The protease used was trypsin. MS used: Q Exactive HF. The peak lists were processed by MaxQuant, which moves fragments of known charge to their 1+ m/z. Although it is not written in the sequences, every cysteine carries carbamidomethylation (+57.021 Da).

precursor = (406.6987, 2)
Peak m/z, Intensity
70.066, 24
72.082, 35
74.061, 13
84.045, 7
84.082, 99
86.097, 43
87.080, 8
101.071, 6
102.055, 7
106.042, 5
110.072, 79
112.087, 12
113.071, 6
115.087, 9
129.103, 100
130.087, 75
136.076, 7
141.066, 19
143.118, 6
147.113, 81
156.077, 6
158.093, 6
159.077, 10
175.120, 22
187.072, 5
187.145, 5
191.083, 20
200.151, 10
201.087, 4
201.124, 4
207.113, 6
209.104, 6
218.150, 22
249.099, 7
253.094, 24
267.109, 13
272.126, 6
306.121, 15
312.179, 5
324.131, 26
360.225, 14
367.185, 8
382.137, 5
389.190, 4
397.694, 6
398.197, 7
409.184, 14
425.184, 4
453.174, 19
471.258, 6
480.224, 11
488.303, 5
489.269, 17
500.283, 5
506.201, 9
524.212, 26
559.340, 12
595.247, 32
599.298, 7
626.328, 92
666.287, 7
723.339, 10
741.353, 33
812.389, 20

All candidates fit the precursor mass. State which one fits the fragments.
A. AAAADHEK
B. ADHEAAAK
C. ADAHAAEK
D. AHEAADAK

B = ADHEAAAK. Compare the matched b and y ions: 3 for A, 12 for B, 5 for C and 8 for D.

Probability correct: 99%
Assignments:
84.045 → imm E-H2O
84.082 → imm K-NH3
102.055 → imm E
110.072 → imm H
129.103 → y1-H2O
130.087 → y1-NH3
147.113 → y1
159.077 → a2
187.072 → b2
201.087 → int EA
201.124 → y2-NH3
218.150 → y2
249.099 → int HE-H2O
253.094 → int DH
267.109 → int HE
272.126 → int EAA
306.121 → b3-H2O
324.131 → b3
360.225 → y4
382.137 → int DHE
397.694 → prec-H2O²⁺
409.184 → int HEAA
453.174 → b4
471.258 → y5-H2O
489.269 → y5
506.201 → b5-H2O
524.212 → b5
595.247 → b6
626.328 → y6
666.287 → b7
723.339 → y7-H2O
741.353 → y7
812.389 → prec